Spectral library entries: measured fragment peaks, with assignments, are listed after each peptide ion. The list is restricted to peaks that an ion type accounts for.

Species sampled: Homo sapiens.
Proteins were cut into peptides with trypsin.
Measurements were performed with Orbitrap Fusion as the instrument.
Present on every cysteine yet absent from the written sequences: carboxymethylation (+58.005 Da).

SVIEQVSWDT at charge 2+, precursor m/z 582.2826
m/z 120.065 intensiteit 72 = y1 | m/z 159.092 intensiteit 44 = imm. W | m/z 159.113 intensiteit 100 = a2 | m/z 187.108 intensiteit 77 = b2 | m/z 200.139 intensiteit 7 = int(QV-CO) | m/z 215.139 intensiteit 14 = int(IE-CO) | m/z 217.082 intensiteit 78 = y2-H2O | m/z 228.135 intensiteit 11 = int(QV)
m/z 235.093 intensiteit 48 = y2 | m/z 240.098 intensiteit 17 = int(EQ-H2O) | m/z 243.135 intensiteit 38 = int(IE) | m/z 246.124 intensiteit 40 = int(SW-CO) | m/z 256.107 intensiteit 7 = int(SW-H2O) | m/z 258.109 intensiteit 30 = int(EQ) | m/z 274.119 intensiteit 60 = int(SW) | m/z 282.182 intensiteit 12 = b3-H2O
m/z 300.193 intensiteit 29 = b3 | m/z 302.114 intensiteit 31 = int(WD) | m/z 315.167 intensiteit 7 = int(QVS) | m/z 339.168 intensiteit 12 = int(EQV-H2O) | m/z 357.177 intensiteit 12 = int(EQV) | m/z 371.194 intensiteit 56 = int(IEQ) | m/z 389.147 intensiteit 38 = int(SWD) | m/z 403.163 intensiteit 21 = y3-H2O
m/z 411.227 intensiteit 15 = b4-H2O | m/z 421.176 intensiteit 8 = y3 | m/z 429.237 intensiteit 20 = b4 | m/z 470.262 intensiteit 14 = int(VIEQ) | m/z 488.218 intensiteit 10 = int(VSWD) | m/z 490.196 intensiteit 32 = y4-H2O | m/z 539.287 intensiteit 21 = b5-H2O | m/z 557.296 intensiteit 28 = b5
m/z 589.261 intensiteit 8 = y5-H2O | m/z 638.352 intensiteit 11 = b6-H2O | m/z 639.345 intensiteit 8 = b6-NH3 | m/z 656.365 intensiteit 19 = b6 | m/z 725.377 intensiteit 13 = b7-H2O | m/z 743.390 intensiteit 9 = b7
ID confidence: firm

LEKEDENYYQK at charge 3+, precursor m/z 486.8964
m/z 129.102 intensiteit 100 = y1-H2O | m/z 130.086 intensiteit 30 = y1-NH3 | m/z 136.075 intensiteit 56 = imm. Y | m/z 147.112 intensiteit 56 = y1 | m/z 215.138 intensiteit 17 = a2 | m/z 243.133 intensiteit 12 = b2 | m/z 257.160 intensiteit 15 = y2-H2O | m/z 258.144 intensiteit 34 = y2-NH3
m/z 275.170 intensiteit 17 = y2 | m/z 372.672 intensiteit 9 = b6 2+ | m/z 438.232 intensiteit 23 = y3 | m/z 502.220 intensiteit 11 = b8-H2O 2+ | m/z 601.293 intensiteit 24 = y4 | m/z 664.294 intensiteit 11 = y10-H2O 2+ | m/z 715.337 intensiteit 12 = y5 | m/z 744.339 intensiteit 12 = b6
m/z 844.374 intensiteit 13 = y6
ID confidence: firm

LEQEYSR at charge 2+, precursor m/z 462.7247
m/z 136.076 intensiteit 24 = imm. Y | m/z 175.119 intensiteit 43 = y1 | m/z 215.139 intensiteit 72 = a2 | m/z 243.135 intensiteit 22 = b2 | m/z 262.152 intensiteit 19 = y2 | m/z 332.658 intensiteit 14 = y5-H2O 2+ | m/z 425.217 intensiteit 50 = y3 | m/z 554.260 intensiteit 43 = y4
m/z 665.298 intensiteit 36 = y5-NH3 | m/z 682.322 intensiteit 100 = y5 | m/z 793.359 intensiteit 14 = y6-H2O | m/z 811.362 intensiteit 34 = y6
ID confidence: firm

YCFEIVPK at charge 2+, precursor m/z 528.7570
m/z 120.081 intensiteit 21 = imm. F | m/z 129.102 intensiteit 16 = y1-H2O | m/z 130.086 intensiteit 9 = y1-NH3 | m/z 136.076 intensiteit 100 = imm. Y | m/z 147.113 intensiteit 17 = y1 | m/z 197.128 intensiteit 3 = int(VP) | m/z 226.155 intensiteit 9 = y2-H2O | m/z 244.166 intensiteit 71 = y2
m/z 277.119 intensiteit 15 = int(FE) | m/z 297.091 intensiteit 64 = a2 | m/z 325.087 intensiteit 13 = b2 | m/z 343.235 intensiteit 9 = y3 | m/z 390.204 intensiteit 18 = int(FEI) | m/z 438.135 intensiteit 15 = int(CFE) | m/z 456.320 intensiteit 5 = y4 | m/z 489.271 intensiteit 4 = int(FEIV)
m/z 551.219 intensiteit 12 = int(CFEI) | m/z 585.363 intensiteit 7 = y5 | m/z 601.200 intensiteit 5 = b4 | m/z 732.433 intensiteit 28 = y6 | m/z 893.448 intensiteit 18 = y7
ID confidence: firm

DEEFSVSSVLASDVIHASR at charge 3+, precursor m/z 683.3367
m/z 120.081 intensiteit 29 = imm. F | m/z 217.082 intensiteit 65 = a2 | m/z 245.077 intensiteit 95 = b2 | m/z 374.122 intensiteit 56 = b3 | m/z 470.247 intensiteit 43 = y4 | m/z 534.800 intensiteit 21 = y10 2+ | m/z 583.332 intensiteit 29 = y5 | m/z 671.365 intensiteit 32 = y13 2+
m/z 884.462 intensiteit 100 = y8 | m/z 955.500 intensiteit 67 = y9 | m/z 1068.587 intensiteit 69 = y10 | m/z 1254.690 intensiteit 21 = y12
ID confidence: firm